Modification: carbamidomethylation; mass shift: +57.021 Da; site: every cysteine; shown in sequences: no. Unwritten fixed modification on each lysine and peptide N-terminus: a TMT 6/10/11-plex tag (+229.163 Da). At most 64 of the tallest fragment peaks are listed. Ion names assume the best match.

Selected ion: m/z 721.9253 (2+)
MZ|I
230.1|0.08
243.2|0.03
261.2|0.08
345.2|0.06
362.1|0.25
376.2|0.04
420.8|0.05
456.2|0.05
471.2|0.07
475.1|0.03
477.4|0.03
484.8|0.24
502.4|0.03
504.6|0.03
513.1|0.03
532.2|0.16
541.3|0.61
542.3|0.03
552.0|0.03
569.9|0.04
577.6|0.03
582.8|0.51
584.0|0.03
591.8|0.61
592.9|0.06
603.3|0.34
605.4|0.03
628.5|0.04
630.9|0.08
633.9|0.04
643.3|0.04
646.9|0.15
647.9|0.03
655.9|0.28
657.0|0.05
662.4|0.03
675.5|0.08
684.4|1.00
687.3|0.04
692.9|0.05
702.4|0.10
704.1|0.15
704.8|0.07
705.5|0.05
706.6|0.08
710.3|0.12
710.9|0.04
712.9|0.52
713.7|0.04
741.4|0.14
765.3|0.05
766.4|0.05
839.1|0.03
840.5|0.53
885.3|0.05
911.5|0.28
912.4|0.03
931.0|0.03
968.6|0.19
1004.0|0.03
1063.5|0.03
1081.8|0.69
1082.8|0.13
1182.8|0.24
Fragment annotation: y3 +QGG at 261.2, y4 +T at 362.1, y6 +GL at 532.2, y7 +A at 603.3, y8 +V at 702.4, b4 at 628.5, b5 +I at 741.4, b6 +V at 840.5, b7 +A at 911.5, b8 +G at 968.6, b9 +L at 1081.8, b10 +T at 1182.8, precursor-H2O++ at 712.9, b9 isotope at 1082.8
Match: VALDIVAGLTQGG [0.99]
Modified residues: only the fixed ones
Measured neutral mass: 1441.836 Da
Cleavage: one end was not made by the enzyme
Residues whose order the peaks leave open: V1-D4, Q11-G13

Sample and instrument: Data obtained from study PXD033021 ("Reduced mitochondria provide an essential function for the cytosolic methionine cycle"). Origin (species): Paratrimastix pyriformis. Sample conditions: material: cells; tmt channels: differential centrifugation subcellular fractions (LOPIT). Proteolysis: trypsin. Fragmentation: CID; instrument: Orbitrap Fusion. Expect fragment mass errors of up to 0.5 m/z.